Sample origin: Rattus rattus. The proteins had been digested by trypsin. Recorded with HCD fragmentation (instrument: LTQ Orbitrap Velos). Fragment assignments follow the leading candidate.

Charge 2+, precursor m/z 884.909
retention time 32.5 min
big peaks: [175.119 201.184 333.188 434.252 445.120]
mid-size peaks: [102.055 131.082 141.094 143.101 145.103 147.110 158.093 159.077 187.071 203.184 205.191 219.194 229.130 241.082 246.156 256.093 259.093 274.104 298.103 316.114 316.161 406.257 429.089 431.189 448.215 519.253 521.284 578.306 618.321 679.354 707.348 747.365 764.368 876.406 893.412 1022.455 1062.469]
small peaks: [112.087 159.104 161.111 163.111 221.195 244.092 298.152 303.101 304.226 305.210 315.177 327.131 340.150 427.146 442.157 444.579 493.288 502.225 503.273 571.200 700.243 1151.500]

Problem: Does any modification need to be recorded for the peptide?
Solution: Yes. Reportable: an iTRAQ 8-plex tag on the N-terminus.

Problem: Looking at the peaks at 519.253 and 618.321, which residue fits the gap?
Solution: Measured gap 99.068 versus residue mass 99.068: a match to valine (V).

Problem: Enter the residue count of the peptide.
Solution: 14 amino acid residues.

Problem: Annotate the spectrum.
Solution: immonium E 102.055 | immonium R-17 112.087 | int SA-28 131.082 | y_1-17 158.093 | int SA 159.077 | y_1 175.119 | int GE 187.071 | y_2-17 229.130 | int EE-18 241.082 | int GEG 244.092 | y_2 246.156 | int SGE-18 256.093 | int EE 259.093 | int SGE 274.104 | int EGE-18 298.103 | tag ion 305.210 | y_3-18 315.177 | int EGE 316.114 | y_3-17 316.161 | y_3 333.188 | a_1 406.257 | y_4-17 431.189 | b_1 434.252 | y_4 448.215 | a_2 493.288 | y_5-17 502.225 | b_2-18 503.273 | y_5 519.253 | b_2 521.284 | b_3 578.306 | y_6 618.321 | a_4 679.354 | b_4 707.348 | y_7 747.365 | b_5 764.368 | y_8 876.406 | b_6 893.412 | b_7 1022.455 | y_10 1062.469 | b_8 1151.500

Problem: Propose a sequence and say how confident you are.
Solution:
1. [+304.2054]-ESGEGEEEVADSAR, 0.99

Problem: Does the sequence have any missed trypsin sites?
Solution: Missed sites: 0.

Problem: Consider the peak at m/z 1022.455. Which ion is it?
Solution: m/z 1022.455, ion b_7, the first 7 residues (ESGEGEE), charge 1+.